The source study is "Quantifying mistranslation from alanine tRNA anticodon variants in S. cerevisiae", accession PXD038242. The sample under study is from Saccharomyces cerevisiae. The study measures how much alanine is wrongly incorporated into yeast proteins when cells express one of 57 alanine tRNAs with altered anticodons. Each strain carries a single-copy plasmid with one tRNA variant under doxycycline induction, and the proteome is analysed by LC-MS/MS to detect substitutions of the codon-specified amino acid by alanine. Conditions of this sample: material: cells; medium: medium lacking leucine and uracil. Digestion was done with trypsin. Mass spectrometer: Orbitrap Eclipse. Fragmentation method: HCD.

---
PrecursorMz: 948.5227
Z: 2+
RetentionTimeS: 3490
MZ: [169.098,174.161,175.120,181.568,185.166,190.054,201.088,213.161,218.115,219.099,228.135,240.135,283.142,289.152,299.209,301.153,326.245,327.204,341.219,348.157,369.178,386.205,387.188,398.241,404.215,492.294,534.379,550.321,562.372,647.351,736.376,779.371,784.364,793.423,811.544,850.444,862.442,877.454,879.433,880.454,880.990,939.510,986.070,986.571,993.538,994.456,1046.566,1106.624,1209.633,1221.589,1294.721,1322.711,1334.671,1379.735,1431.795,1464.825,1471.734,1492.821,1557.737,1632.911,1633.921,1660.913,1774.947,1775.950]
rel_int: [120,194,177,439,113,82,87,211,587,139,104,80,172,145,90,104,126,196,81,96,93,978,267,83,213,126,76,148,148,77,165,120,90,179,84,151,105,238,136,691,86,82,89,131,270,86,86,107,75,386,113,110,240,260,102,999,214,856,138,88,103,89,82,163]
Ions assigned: 175.12 is y1, 492.29 is y3, 879.43 is y7, 994.46 is y8, 1221.59 is y10, 1334.67 is y11, 1471.73 is y12, 736.38 is y12++, 213.16 is b2, 326.25 is b3, 562.37 is b5, 185.17 is a2, 534.38 is a5, 939.51 is precursor-H2O++
Possible sequences:
1. IVLVHLGK(ac)DGSQDK(ac)FR	highly likely, 85%
Calculated monoisotopic mass: 1895.0265 Da
Precursor error: +2.3 ppm
Intensity explained: 18%
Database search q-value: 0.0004
Source protein: DNA-directed RNA polymerase I subunit RPA135 (RPA135, P22138)
Residues: 357-372
Taxon: Saccharomyces cerevisiae
Residues the ladder does not order: I1-V2, G7-K8, G10-D13, K14-F15